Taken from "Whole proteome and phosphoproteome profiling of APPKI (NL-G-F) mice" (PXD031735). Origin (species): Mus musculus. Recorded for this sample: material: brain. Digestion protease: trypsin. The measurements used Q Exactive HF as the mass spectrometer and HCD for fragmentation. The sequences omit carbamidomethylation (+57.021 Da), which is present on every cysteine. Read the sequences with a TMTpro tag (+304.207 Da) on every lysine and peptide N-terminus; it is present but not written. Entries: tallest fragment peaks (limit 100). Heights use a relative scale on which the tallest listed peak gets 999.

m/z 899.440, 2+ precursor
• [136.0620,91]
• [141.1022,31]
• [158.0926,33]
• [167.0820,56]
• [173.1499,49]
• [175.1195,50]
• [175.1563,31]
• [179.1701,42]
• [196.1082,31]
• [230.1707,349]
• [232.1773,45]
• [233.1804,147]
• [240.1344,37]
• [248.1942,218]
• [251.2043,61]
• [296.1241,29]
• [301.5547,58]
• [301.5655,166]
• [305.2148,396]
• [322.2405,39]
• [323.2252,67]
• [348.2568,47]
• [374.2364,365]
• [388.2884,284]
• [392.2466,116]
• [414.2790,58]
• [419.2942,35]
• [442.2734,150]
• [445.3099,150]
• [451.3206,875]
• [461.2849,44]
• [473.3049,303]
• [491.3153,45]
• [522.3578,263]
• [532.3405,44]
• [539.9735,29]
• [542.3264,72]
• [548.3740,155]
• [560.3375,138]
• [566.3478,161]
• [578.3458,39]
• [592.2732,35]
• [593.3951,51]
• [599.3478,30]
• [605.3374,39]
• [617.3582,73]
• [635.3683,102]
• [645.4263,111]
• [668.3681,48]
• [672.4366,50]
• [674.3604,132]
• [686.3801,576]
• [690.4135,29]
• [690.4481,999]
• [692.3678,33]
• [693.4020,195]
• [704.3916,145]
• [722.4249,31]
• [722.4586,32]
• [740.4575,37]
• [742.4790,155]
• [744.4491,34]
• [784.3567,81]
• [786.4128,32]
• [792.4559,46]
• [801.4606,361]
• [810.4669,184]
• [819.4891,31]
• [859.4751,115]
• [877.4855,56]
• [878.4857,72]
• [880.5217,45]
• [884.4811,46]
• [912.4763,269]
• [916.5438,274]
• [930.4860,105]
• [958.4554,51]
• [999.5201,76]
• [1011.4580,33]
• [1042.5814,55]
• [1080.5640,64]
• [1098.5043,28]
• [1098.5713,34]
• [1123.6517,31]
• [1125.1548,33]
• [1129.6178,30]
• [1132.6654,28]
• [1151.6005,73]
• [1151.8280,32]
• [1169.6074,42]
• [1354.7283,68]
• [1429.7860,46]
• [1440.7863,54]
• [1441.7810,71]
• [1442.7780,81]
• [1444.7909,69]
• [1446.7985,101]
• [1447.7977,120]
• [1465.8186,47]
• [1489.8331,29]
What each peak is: 451.3206: y1, 522.3578: y2, 593.3951: y3, 690.4481: y4, 819.4891: y5, 916.5438: y6, 392.2466: b1, 491.3153: b2, 672.4366: y4-H2O, 1042.5814: y8-H3PO4, 473.3049: b2-H2O, 560.3375: b3-H3PO4, 617.3582: b4-H3PO4, 784.3567: b5-H3PO4, 240.1344: int PAA, 305.2148: tag ion
Peptide candidates:
1) SVS(ph)GS(ph)PEPAAK (confidence 80%)
2) S(ph)VSGS(ph)PEPAAK (confidence 20%)
Protein: Serine/arginine repetitive matrix protein 1 (Srrm1, Q52KI8) | Organism: Mus musculus